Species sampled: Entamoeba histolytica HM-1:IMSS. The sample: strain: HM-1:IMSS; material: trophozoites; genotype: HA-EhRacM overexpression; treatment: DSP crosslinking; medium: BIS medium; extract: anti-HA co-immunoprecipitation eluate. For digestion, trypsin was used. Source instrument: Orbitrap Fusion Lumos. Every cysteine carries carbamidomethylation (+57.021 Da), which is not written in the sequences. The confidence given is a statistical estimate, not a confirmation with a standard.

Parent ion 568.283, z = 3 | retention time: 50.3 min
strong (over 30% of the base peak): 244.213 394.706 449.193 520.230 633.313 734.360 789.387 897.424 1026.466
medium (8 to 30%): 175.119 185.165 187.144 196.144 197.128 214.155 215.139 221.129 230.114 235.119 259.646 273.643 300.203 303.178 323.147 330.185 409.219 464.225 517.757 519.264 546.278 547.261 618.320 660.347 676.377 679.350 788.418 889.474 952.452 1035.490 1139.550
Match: QIANHLEYTLACNR
Certainty: high
Elemental formula: C72H115N23O23S; Calculated mass: 1701.8257 Da; Share of listed intensity explained: 72%; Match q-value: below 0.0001; Protein match: Alpha-1,4 glucan phosphorylase (EHI_138380, C4M3I0); Residues whose order the peaks leave open: Q1-A3, N4-H5, C12-N13
Ions assigned:
y4	520.23
y5	633.31
y6	734.36
b7-NH3	789.39
y7	897.42
y8	1026.47
y3	449.19
b7-H2O^2	394.71
b5-H2O	546.28
internal-TL-H2O	197.13
b5-H2O^2	273.64
internal-TL-CO	187.14
a2	214.16
b5-NH3	547.26
b6-NH3	660.35
y1	175.12
y9	1139.55
b8-NH3	952.45
internal-ANH	323.15
b6-H2O^2	330.19
y11^3	464.23
b4-H2O	409.22
internal-TL	215.14